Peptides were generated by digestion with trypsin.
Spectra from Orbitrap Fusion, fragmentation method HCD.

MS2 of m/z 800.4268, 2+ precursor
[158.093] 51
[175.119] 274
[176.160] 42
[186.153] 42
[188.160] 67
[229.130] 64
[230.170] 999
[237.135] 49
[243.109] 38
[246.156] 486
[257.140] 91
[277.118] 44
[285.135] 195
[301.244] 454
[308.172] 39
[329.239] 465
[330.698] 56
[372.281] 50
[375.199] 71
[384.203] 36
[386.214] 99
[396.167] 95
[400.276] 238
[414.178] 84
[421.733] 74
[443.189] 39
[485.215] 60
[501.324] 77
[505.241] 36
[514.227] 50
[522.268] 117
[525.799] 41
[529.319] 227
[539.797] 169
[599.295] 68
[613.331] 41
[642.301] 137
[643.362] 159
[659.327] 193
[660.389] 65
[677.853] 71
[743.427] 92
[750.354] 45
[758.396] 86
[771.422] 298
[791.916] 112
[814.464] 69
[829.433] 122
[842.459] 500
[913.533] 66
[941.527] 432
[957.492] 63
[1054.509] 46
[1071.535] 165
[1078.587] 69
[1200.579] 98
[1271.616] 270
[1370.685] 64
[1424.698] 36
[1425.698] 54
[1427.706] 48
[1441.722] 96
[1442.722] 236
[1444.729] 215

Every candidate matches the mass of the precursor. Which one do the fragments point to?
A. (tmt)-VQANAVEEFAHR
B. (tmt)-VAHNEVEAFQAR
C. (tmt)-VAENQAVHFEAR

C fits best. Number of matched b and y ions: 5 for A, 7 for B and 22 for C.

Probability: 99%
Peak annotations: y1-NH3 (158.09), y1 (175.12), y2-NH3 (229.13), whole tag (230.17), internal VH (237.14), internal NQ (243.11), y2 (246.16), internal HF-CO (257.14), internal FE (277.12), internal HF (285.14), a1 (301.24), internal AVH (308.17), b1 (329.24), a2 (372.28), y3 (375.20), internal VHF (384.20), internal HFE-H2O (396.17), b2 (400.28), internal HFE (414.18), internal AENQ (443.19), internal HFEA (485.22), a3 (501.32), y4-NH3 (505.24), y4 (522.27), b3 (529.32), b8 2+ (539.80), b9 2+ (613.33), y5-NH3 (642.30), b4 (643.36), y5 (659.33), b10 2+ (677.85), a5 (743.43), y6 (758.40), b5 (771.42), prec-NH3 2+ (791.92), a6 (814.46), y7 (829.43), b6 (842.46), a7 (913.53), b7 (941.53), y8 (957.49), y9-NH3 (1054.51), y9 (1071.54), b8 (1078.59), y10 (1200.58), y11 (1271.62)